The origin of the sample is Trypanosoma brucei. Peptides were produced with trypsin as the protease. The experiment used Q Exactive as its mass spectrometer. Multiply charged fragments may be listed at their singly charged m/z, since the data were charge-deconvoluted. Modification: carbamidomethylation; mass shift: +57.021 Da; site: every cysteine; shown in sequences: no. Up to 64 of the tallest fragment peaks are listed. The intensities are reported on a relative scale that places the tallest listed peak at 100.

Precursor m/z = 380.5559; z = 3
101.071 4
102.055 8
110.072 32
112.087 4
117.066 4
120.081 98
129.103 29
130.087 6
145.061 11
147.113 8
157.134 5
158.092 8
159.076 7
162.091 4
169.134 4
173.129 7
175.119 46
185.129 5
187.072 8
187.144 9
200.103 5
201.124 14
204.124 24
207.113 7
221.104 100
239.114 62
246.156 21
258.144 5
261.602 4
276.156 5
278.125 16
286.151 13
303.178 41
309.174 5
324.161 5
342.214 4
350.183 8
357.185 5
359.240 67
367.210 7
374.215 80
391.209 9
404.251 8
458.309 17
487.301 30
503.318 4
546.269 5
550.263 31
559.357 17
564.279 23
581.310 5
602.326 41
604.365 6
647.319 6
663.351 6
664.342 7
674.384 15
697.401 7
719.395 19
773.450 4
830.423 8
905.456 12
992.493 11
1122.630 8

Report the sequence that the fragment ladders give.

The 3+ precursor ion, m/z 380.5559, has neutral mass 1138.646 Da.

For the y series, read from the C-terminus and start from water plus a proton (19.018):
y1 175.119: +156.101 = R
y2 246.156: +71.037 = A
y3 359.240: +113.084 = L/I
y4 458.309: +99.069 = V
y5 559.357: +101.048 = T
y6 674.384: +115.027 = D
y7 773.450: +99.066 = V
Step from the final y ion to the whole peptide (MH+): 366.20 = residues not identified by this step

With a proton (1.007) as the starting point, the b ladder from the N-terminus reads:
b(n) 367.210: +366.203 = residues not identified by this step
b(n) 581.310: +214.100 = a gap that could be D + V

The steps fix <366.203>VDTVLAR, where a mass stands for residues that they leave open. Each L may be isoleucine.

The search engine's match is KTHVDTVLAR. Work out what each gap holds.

366.203: KTH, 366.202 by calculation
Peptide mass: 1138.646 Da (calculated).

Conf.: 99%
Marked peaks: 175.12 y1 | 246.16 y2 | 359.24 y3 | 458.31 y4 | 559.36 y5 | 674.38 y6 | 773.45 y7 | 367.21 b3 | 581.31 b5 | 158.09 y1-NH3 | 342.21 y3-NH3 | 350.18 b3-NH3 | 564.28 b5-NH3 | 664.34 b6-H2O | 110.07 immonium H | 112.09 immonium R-NH3